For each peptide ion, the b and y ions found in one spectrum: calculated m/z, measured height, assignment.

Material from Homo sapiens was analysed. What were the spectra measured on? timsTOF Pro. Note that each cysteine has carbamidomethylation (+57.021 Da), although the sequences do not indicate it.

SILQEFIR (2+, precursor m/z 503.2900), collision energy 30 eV
435.271[40] y3+
564.314[34] y4+
571.309[23] b5+
692.373[100] y5+
805.457[72] y6+

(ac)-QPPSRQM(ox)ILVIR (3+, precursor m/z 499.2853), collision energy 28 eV
288.203[82] y2+
442.208[58] b7++
613.440[100] y5+
736.374[32] b6+
760.475[68] y6+
883.409[28] b7+

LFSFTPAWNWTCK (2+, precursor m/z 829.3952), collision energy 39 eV
261.160[28] b2+
348.192[83] b3+
594.270[40] y4+
596.308[70] b5+
708.313[66] y5+
894.393[50] y6+
965.430[43] y7+
1062.483[100] y8+
1163.530[81] y9+
1310.599[22] y10+
1397.631[27] y11+

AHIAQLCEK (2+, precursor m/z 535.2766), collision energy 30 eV
209.103[61] b2+
276.155[28] y2+
322.187[64] b3+
393.224[13] b4+
436.186[30] y3+
521.283[13] b5+
549.270[29] y4+
634.367[22] b6+
677.329[54] y5+
748.366[100] y6+
794.398[24] b7+
861.450[56] y7+
923.440[21] b8+
998.509[10] y8+

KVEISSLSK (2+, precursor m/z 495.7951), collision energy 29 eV
347.229[52] y3+
357.213[64] b3+
434.261[46] y4+
470.297[35] b4+
521.293[55] y5+
557.329[23] b5+
634.377[41] y6+
644.361[100] b6+
757.445[24] b7+
763.420[44] y7+
862.488[76] y8+

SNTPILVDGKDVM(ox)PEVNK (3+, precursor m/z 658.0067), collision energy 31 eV
261.156[36] y2+
303.130[73] b3+
566.787[59] y10++
586.320[50] y5+
673.835[100] y12++
730.377[87] y13++
786.919[57] y14++
832.423[45] y7+
835.445[72] y15++
856.432[63] b16++
885.969[69] y16++

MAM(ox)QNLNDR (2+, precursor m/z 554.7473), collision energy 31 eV
290.146[36] y2+
404.189[100] y3+
517.273[42] y4+
631.316[94] y5+
705.306[21] b6+
759.374[93] y6+
977.447[28] y8+

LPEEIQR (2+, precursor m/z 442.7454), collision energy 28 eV
303.178[25] y2+
416.262[28] y3+
469.229[24] b4+
545.304[56] y4+
674.347[56] y5+
771.400[100] y6+